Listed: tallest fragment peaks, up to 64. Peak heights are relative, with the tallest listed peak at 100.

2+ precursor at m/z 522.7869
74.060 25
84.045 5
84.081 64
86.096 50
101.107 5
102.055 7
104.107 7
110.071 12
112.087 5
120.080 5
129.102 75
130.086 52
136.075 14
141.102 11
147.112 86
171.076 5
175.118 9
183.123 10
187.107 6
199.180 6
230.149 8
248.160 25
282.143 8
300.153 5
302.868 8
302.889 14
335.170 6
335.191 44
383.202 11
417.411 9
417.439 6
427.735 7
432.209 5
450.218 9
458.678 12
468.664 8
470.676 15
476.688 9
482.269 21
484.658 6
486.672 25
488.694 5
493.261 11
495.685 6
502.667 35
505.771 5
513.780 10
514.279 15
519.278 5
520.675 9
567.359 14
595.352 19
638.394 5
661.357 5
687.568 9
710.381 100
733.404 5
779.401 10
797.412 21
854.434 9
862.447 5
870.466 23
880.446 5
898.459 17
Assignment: [Delta:H(2)C(2)]-RAEVLDSTK [medium]
Observed mass: 1043.559 Da
Explained peaks: y1 at 147.112, y2 at 248.160, y3 at 335.191, y4 at 450.218, y8 at 862.447, b1 at 183.123, b3 at 383.202, b4 at 482.269, b5 at 595.352, b6 at 710.381, b7 at 797.412, b8 at 898.459, y1-H2O at 129.102, y1-NH3 at 130.086, y2-H2O at 230.149, y4-H2O at 432.209, b7-H2O at 779.401, b8-H2O at 880.446, a5 at 567.359, a8 at 870.466, prec-H2O^2+ at 513.780, internal AEV-H2O at 282.143, internal AEV at 300.153, T immonium at 74.060, E-H2O immonium at 84.045, K-NH3 immonium at 84.081, L/I immonium at 86.096, K immonium at 101.107, E immonium at 102.055, R-NH3 immonium at 112.087

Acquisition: Material from Mus musculus was analysed. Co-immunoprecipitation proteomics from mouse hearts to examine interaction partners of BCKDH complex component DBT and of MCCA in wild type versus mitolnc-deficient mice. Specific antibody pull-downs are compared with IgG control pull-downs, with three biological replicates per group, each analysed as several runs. Sample conditions: genotype: wild type; treatment: anti-DBT antibody pull-down. Peptides were generated by digestion with trypsin. Instrument: Q Exactive (fragmentation by HCD).